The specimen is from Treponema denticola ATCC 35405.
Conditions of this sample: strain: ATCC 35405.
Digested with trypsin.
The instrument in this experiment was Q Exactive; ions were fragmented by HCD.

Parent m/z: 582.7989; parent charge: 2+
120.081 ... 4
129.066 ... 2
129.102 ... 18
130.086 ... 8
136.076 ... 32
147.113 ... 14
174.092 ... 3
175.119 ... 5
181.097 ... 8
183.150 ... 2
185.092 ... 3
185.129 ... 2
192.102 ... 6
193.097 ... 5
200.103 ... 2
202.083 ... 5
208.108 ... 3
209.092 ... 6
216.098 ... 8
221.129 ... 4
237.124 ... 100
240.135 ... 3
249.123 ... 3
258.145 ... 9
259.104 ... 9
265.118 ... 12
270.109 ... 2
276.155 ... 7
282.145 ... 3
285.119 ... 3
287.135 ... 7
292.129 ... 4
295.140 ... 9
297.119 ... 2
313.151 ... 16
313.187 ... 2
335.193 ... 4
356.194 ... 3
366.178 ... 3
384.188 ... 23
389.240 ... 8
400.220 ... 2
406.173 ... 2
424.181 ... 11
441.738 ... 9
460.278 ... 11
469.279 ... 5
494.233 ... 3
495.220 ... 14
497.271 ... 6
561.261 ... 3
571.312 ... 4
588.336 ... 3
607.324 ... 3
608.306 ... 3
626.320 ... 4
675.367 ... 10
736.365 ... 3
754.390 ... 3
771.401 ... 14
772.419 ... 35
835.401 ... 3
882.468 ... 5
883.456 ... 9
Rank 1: TYQPSQALEK [high]
Formula: C51H81N13O18 | Error: +0.9 ppm | Intensity explained: 70% | Bond coverage: 8 of 9 | Protein match: AMP-binding protein (TDE_0040, Q73RP5) | Measured neutral mass: 1163.583 Da | Order not fixed by the main ion series: T1-Y2
Peak labels:
120.081 ... 4 "?"
129.066 ... 2 "?"
129.102 ... 18 "y(1)-H2O"
130.086 ... 8 "y(1)-NH3"
136.076 ... 32 "immonium Y"
147.113 ... 14 "y(1)"
174.092 ... 3 "?"
175.119 ... 5 "?"
181.097 ... 8 "?"
183.150 ... 2 "?"
185.092 ... 3 "int(PS)"
185.129 ... 2 "int(AL)"
192.102 ... 6 "?"
193.097 ... 5 "?"
200.103 ... 2 "int(QA)"
202.083 ... 5 "?"
208.108 ... 3 "?"
209.092 ... 6 "?"
216.098 ... 8 "int(SQ)"
221.129 ... 4 "?"
237.124 ... 100 "a(2)"
240.135 ... 3 "?"
249.123 ... 3 "?"
258.145 ... 9 "y(2)-H2O"
259.104 ... 9 "?"
265.118 ... 12 "b(2)"
270.109 ... 2 "?"
276.155 ... 7 "y(2)"
282.145 ... 3 "?"
285.119 ... 3 "?"
287.135 ... 7 "int(SQA)"
292.129 ... 4 "int(YQ)"
295.140 ... 9 "int(QPS-H2O)"
297.119 ... 2 "?"
313.151 ... 16 "int(QPS)"
313.187 ... 2 "int(QAL)"
335.193 ... 4 "?"
356.194 ... 3 "?"
366.178 ... 3 "?"
384.188 ... 23 "int(PSQA)"
389.240 ... 8 "y(3)"
400.220 ... 2 "int(SQAL)"
406.173 ... 2 "?"
424.181 ... 11 "?"
441.738 ... 9 "y(8)-H2O++"
460.278 ... 11 "y(4)"
469.279 ... 5 "?"
494.233 ... 3 "?"
495.220 ... 14 "?"
497.271 ... 6 "int(PSQAL)"
561.261 ... 3 "?"
571.312 ... 4 "y(5)-NH3"
588.336 ... 3 "y(5)"
607.324 ... 3 "?"
608.306 ... 3 "?"
626.320 ... 4 "?"
675.367 ... 10 "y(6)"
736.365 ... 3 "?"
754.390 ... 3 "?"
771.401 ... 14 "?"
772.419 ... 35 "y(7)"
835.401 ... 3 "?"
882.468 ... 5 "y(8)-H2O"
883.456 ... 9 "y(8)-NH3"